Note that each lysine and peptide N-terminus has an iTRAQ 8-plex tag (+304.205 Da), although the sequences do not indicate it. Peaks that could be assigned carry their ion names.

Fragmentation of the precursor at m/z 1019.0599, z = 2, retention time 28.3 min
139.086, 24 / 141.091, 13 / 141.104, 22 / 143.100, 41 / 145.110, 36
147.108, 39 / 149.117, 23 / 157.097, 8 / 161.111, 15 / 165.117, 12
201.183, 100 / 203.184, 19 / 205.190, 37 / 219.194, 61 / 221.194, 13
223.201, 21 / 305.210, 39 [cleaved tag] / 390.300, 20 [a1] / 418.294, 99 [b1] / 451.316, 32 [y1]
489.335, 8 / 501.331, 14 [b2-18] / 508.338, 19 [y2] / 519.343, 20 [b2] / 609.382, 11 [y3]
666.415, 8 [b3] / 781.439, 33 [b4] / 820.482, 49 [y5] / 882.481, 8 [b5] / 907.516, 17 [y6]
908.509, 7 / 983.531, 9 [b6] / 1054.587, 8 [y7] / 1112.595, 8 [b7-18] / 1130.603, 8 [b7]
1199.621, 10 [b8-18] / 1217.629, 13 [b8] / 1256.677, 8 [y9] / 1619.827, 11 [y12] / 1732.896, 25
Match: LTFDTTFSPNTGK - confident
Modifications: only the fixed ones; Elemental formula: C78[13C]14H145N21[15N]2O28; Calculated monoisotopic mass: 2036.1040 Da; Error: +0.6 ppm; Matched intensity: 46%; Backbone bonds with an ion: 11 of 12; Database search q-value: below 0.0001; From protein: Non-selective voltage-gated ion channel VDAC2 (A0A3Q1EJC2); Residues: 97-109; Taxon: Acanthochromis polyacanthus; Observed mass: 2036.105 Da

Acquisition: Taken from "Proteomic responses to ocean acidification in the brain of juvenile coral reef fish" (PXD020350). This sample is of Acanthochromis polyacanthus origin. Experimental condition: material: whole brain; time: juvenile, 5 weeks old; extract: protein, tryptic peptides, SCX fractionated; mixed channels: control and elevated CO2 (short-term, long-term, inter-generational) for sensitive and tolerant parental phenotypes. Digested with trypsin. Instrument of acquisition: Q Exactive HF.